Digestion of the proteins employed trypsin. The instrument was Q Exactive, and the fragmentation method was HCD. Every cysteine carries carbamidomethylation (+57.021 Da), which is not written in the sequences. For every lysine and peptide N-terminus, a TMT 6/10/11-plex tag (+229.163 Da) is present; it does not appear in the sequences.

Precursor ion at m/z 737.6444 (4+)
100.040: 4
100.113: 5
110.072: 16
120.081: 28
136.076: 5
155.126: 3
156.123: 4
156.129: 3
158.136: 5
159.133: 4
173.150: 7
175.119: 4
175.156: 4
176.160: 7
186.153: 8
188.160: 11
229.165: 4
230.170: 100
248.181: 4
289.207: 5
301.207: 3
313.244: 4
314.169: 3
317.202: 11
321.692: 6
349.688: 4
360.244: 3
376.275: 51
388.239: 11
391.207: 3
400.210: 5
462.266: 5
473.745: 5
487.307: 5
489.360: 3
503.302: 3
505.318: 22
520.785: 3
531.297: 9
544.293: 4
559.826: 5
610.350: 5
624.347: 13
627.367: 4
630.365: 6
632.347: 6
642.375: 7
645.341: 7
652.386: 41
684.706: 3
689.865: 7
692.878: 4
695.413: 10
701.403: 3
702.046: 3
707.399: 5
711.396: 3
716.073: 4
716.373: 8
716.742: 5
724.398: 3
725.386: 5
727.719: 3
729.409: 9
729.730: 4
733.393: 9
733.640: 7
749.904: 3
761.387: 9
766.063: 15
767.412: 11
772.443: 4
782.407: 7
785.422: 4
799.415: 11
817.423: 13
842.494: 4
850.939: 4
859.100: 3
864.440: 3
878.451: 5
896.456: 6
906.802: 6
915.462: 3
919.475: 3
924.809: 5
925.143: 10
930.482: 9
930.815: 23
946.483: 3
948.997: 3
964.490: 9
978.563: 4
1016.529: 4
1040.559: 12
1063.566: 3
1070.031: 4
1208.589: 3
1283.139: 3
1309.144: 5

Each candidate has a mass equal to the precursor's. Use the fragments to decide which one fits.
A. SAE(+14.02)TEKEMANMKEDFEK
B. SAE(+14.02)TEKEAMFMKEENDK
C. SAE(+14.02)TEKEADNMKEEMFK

Option: A; peptide: SAE(+14.02)TEKEMANMKEDFEK.

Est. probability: 90%
Annotated peaks: 376.275 is y1; 505.318 is y2; 652.386 is y3; 767.412 is y4; 896.456 is y5; 627.367 is y6++; 692.878 is y7++; 749.904 is y8++; 785.422 is y9++; 850.939 is y10++; 915.462 is y11++; 729.730 is y12+++; 317.202 is b1; 388.239 is b2; 531.297 is b3; 632.347 is b4; 761.387 is b5; 559.826 is b6++; 624.347 is b7++; 689.865 is b8++; 725.386 is b9++; 782.407 is b10++; 684.706 is b12+++; 727.719 is b13+++; 766.063 is b14+++; 487.307 is y2-H2O; 878.451 is y5-H2O; 289.207 is a1; 360.244 is a2; 503.302 is a3; 733.393 is p-NH3++++; 120.081 is immonium F; 230.170 is cleaved tag; 733.640 is p-NH3++++ 13C